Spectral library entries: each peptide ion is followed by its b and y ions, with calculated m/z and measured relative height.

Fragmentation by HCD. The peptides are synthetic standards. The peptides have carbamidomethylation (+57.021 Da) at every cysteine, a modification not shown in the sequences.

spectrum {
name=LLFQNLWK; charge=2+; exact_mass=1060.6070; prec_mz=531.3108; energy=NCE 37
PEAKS
147.113; 18% "y1+"
227.175; 40% "b2+"
333.192; 52% "y2+"
418.227; 1% "y6++"
446.276; 16% "y3+"
560.319; 36% "y4+"
616.345; 8% "b5+"
688.378; 28% "y5+"
835.446; 100% "y6+"
948.530; 24% "y7+"
}

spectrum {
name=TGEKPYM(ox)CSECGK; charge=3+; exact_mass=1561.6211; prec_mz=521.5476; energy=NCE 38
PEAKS
147.113; 51% "y1+"
159.076; 81% "b2+"
204.134; 57% "y2+"
288.119; 12% "b3+"
364.165; 100% "y3+"
493.208; 37% "y4+"
574.214; 45% "y9++"
580.240; 77% "y5+"
638.262; 15% "y10++"
676.330; 31% "b6+"
731.294; 9% "y12++"
740.270; 82% "y6+"
887.306; 25% "y7+"
1050.369; 11% "y8+"
1147.422; 57% "y9+"
}

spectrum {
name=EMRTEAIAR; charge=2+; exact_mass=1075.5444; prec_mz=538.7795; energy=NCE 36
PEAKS
175.119; 100% "y1+"
246.156; 12% "y2+"
359.240; 7% "y3+"
430.277; 25% "y4+"
474.258; 10% "y8++"
559.320; 20% "y5+"
660.367; 25% "y6+"
816.469; 12% "y7+"
}

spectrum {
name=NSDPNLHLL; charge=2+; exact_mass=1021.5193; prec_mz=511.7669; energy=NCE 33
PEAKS
132.102; 15% "y1+"
202.082; 57% "b2+"
245.186; 8% "y2+"
317.109; 15% "b3+"
353.716; 42% "y6++"
382.245; 46% "y3+"
495.329; 11% "y4+"
609.372; 14% "y5+"
706.425; 100% "y6+"
821.452; 12% "y7+"
908.484; 6% "y8+"
}

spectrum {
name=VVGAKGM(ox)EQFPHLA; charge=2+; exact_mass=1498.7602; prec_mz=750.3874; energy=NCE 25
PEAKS
256.166; 13% "b3+"
327.203; 16% "b4+"
437.251; 45% "y4+"
649.322; 100% "b12++"
651.319; 80% "y12++"
700.853; 19% "y13++"
705.864; 95% "b13++"
1045.477; 36% "y9+"
1063.524; 31% "b10+"
1173.572; 16% "y10+"
}

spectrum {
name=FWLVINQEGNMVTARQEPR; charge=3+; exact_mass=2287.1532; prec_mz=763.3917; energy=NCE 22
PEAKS
175.119; 5% "y1+"
272.172; 10% "y2+"
334.155; 35% "b2+"
429.233; 11% "y7++"
447.239; 25% "b3+"
546.307; 10% "b4+"
601.309; 8% "y10++"
629.820; 10% "y11++"
694.341; 12% "y12++"
758.370; 55% "y13++"
815.392; 65% "y14++"
871.934; 82% "y15++"
880.451; 46% "b15++"
921.468; 83% "y16++"
978.010; 100% "y17++"
}

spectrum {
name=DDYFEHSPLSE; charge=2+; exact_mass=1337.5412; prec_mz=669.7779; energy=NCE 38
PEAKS
148.060; 92% "y1+"
231.061; 23% "b2+"
235.092; 100% "y2+"
348.177; 2% "y3+"
394.124; 23% "b3+"
404.151; 1% "b6++"
445.229; 11% "y4+"
473.219; 3% "y8++"
532.261; 4% "y5+"
541.193; 6% "b4+"
669.320; 2% "y6+"
670.235; 5% "b5+"
798.363; 2% "y7+"
807.294; 17% "b6+"
894.326; 25% "b7+"
945.431; 2% "y8+"
991.379; 6% "b8+"
1104.463; 3% "b9+"
}

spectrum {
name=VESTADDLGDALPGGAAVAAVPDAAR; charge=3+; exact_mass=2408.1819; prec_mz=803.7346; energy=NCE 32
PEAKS
175.119; 25% "y1+"
229.118; 12% "b2+"
265.140; 1% "y5++"
316.150; 5% "b3+"
317.193; 26% "y3+"
432.220; 4% "y4+"
488.235; 5% "b5+"
529.273; 78% "y5+"
603.262; 6% "b6+"
611.831; 23% "y14++"
628.341; 35% "y6+"
699.378; 70% "y7+"
718.289; 7% "b7+"
770.416; 100% "y8+"
869.484; 41% "y9+"
888.395; 4% "b9+"
940.521; 15% "y10+"
961.484; 4% "y21++"
1003.421; 9% "b10+"
1011.558; 5% "y11+"
1068.580; 6% "y12+"
1074.459; 14% "b11+"
1125.601; 10% "y13+"
1187.543; 21% "b12+"
1222.654; 26% "y14+"
}

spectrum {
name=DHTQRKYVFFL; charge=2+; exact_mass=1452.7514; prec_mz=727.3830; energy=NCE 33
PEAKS
132.102; 8% "y1+"
253.093; 100% "b2+"
279.170; 36% "y2+"
354.141; 15% "b3+"
383.701; 7% "b6++"
426.239; 3% "y3+"
465.233; 22% "b7++"
514.767; 25% "b8++"
588.301; 28% "b9++"
638.300; 7% "b5+"
661.836; 13% "b10++"
669.870; 11% "y10++"
766.395; 8% "b6+"
929.459; 12% "b7+"
972.567; 3% "y7+"
1028.527; 17% "b8+"
1100.625; 5% "y8+"
1175.596; 9% "b9+"
1201.673; 20% "y9+"
}

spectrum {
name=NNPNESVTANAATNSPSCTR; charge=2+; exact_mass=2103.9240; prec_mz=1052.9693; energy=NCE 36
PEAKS
175.119; 6% "y1+"
229.093; 11% "b2+"
436.197; 8% "y3+"
620.282; 46% "y5+"
707.314; 30% "y6+"
821.357; 28% "y7+"
922.405; 45% "y8+"
993.442; 67% "y9+"
1064.479; 46% "y10+"
1178.522; 69% "y11+"
1249.559; 63% "y12+"
1350.607; 100% "y13+"
1449.675; 27% "y14+"
1536.707; 42% "y15+"
1665.750; 8% "y16+"
}

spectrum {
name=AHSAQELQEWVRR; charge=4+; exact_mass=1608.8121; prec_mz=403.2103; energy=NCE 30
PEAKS
175.119; 56% "y1+"
209.103; 41% "b2+"
248.119; 4% "b5++"
296.135; 16% "b3+"
308.688; 19% "y4++"
367.172; 15% "b4+"
373.209; 30% "y5++"
437.238; 100% "y6++"
493.780; 56% "y7++"
495.231; 22% "b5+"
558.301; 31% "y8++"
624.274; 27% "b6+"
}

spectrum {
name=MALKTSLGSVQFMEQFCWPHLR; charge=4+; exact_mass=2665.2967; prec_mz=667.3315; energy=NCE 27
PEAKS
175.119; 30% "y1+"
203.085; 17% "b2+"
288.203; 12% "y2+"
445.244; 12% "b9++"
494.778; 12% "b10++"
508.250; 12% "y7++"
522.315; 100% "y4+"
558.808; 16% "b11++"
572.279; 15% "y8++"
632.342; 9% "b12++"
632.344; 9% "b6+"
636.801; 29% "y9++"
702.321; 48% "y10++"
708.394; 41% "y5+"
745.428; 17% "b7+"
775.855; 80% "y11++"
802.449; 21% "b8+"
839.885; 43% "y12++"
868.425; 42% "y6+"
889.481; 47% "b9+"
988.550; 27% "b10+"
1015.493; 43% "y7+"
1116.608; 18% "b11+"
1143.552; 22% "y8+"
1272.594; 14% "y9+"
}

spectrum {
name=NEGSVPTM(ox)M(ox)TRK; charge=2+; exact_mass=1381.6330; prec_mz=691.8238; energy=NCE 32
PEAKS
244.093; 31% "b2+"
301.114; 11% "b3+"
303.214; 1% "y2+"
388.146; 22% "b4+"
404.262; 1% "y3+"
448.720; 21% "y7++"
487.215; 3% "b5+"
498.254; 5% "y8++"
541.770; 2% "y9++"
551.297; 2% "y4+"
570.281; 12% "y10++"
634.802; 3% "y11++"
698.332; 2% "y5+"
799.380; 3% "y6+"
896.433; 100% "y7+"
995.501; 7% "y8+"
1082.533; 4% "y9+"
1139.555; 11% "y10+"
}

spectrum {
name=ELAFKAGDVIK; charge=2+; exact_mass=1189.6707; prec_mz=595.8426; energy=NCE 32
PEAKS
147.113; 87% "y1+"
243.134; 69% "b2+"
260.197; 34% "y2+"
314.171; 48% "b3+"
359.265; 30% "y3+"
365.727; 19% "y7++"
439.261; 25% "y8++"
461.239; 7% "b4+"
474.292; 4% "y4+"
474.779; 61% "y9++"
531.314; 58% "y5+"
531.321; 58% "y10++"
589.334; 4% "b5+"
602.351; 100% "y6+"
660.372; 9% "b6+"
717.393; 3% "b7+"
730.446; 78% "y7+"
832.420; 17% "b8+"
877.514; 60% "y8+"
931.488; 24% "b9+"
948.551; 67% "y9+"
1044.572; 7% "b10+"
1061.635; 2% "y10+"
}